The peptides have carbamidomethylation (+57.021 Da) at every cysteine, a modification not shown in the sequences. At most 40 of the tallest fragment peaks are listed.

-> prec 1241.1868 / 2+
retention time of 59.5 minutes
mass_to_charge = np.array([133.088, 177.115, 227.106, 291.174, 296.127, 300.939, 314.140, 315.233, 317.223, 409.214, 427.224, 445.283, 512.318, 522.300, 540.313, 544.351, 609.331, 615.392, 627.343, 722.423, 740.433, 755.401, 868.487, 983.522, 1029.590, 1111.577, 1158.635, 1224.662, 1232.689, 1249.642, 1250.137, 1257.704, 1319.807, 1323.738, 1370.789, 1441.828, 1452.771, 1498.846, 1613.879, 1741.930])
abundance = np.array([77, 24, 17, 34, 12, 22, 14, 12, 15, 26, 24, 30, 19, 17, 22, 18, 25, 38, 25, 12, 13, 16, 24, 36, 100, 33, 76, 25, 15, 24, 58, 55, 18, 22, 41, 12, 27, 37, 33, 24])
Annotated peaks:
317.223	y3 +AVK
445.283	y4 +Q
544.351	y5 +V
615.392	y6 +A
1029.590	y10
1158.635	y11 +E
1257.704	y12 +V
1370.789	y13 +L
1441.828	y14 +A
1498.846	y15 +G
1613.879	y16 +D
1741.930	y17 +Q
427.224	b4
540.313	b5 +L
627.343	b6 +S
740.433	b7 +L
868.487	b8 +Q
983.522	b9 +D
1111.577	b11 +GA
1224.662	b12 +L
1323.738	b13 +V
1452.771	b14 +E
409.214	b4-H2O
522.300	b5-H2O
609.331	b6-H2O
722.423	b7-H2O
512.318	a5
227.106	int(PE)
296.127	int(PES-H2O)
314.140	int(PES)
Possible peptides:
* LPESLSLQDGALVEPM(ox)AVAVQAVK (confidence 99%)
Elemental formula: C109H185N27O36S
Explained intensity: 74%
Bond coverage: 15 of 23
Source protein: Butanediol dehydrogenase (bdhA, A0A1D2L4Z9)
Protein positions: 138-161
Species: Brochothrix thermosphacta
Observed mass: 2480.359 Da
Order not fixed by the main ion series: L1-S4, P15-V18, A22-K24

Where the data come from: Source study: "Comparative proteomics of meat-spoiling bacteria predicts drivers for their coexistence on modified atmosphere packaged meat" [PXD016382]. The peptides come from proteins digested with trypsin. The spectra come from Q Exactive HF-X, and fragmentation was by HCD.